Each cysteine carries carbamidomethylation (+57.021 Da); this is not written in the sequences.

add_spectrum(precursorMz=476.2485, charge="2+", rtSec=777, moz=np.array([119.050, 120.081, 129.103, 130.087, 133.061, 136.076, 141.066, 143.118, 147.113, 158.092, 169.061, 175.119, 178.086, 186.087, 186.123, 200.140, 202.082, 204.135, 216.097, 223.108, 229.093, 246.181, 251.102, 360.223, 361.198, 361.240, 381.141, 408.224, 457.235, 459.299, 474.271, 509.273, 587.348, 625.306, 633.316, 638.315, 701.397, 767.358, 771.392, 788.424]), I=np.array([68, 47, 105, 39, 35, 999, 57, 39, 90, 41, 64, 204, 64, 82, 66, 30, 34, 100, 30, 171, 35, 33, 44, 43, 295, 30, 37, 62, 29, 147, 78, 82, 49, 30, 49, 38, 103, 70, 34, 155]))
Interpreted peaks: y1+ = 147.113, y2+ = 246.181, y3+ = 360.223, y4+ = 474.271, y5+ = 587.348, y6+ = 701.397, y7+ = 788.424, b2+ = 251.102, y1-H2O+ = 129.103, y1-NH3+ = 130.087, y4-NH3+ = 457.235, y7-NH3+ = 771.392, a2+ = 223.108, internal SN = 202.082, internal NN = 229.093, immonium Y = 136.076
Proposed peptide: YSNINNVK
Confidence in the match: 0.99
PTMs: none; Elemental formula: C41H66N12O14; Monoisotopic mass: 950.4821 Da; Cleavages seen: 7 of 7; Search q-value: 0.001; Precursor neutral mass: 950.482 Da; Order not fixed by the main ion series: none
Likely also present: ANEETGFGK (2+, m/z 476.72): b2+ = 186.087, y2+ = 204.135, y4+ = 408.224, y5+ = 509.273, y6+ = 638.315, y7+ = 767.358

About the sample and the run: enzyme=trypsin. Tandem mass spectra were obtained on Q Exactive HF by means of HCD fragmentation.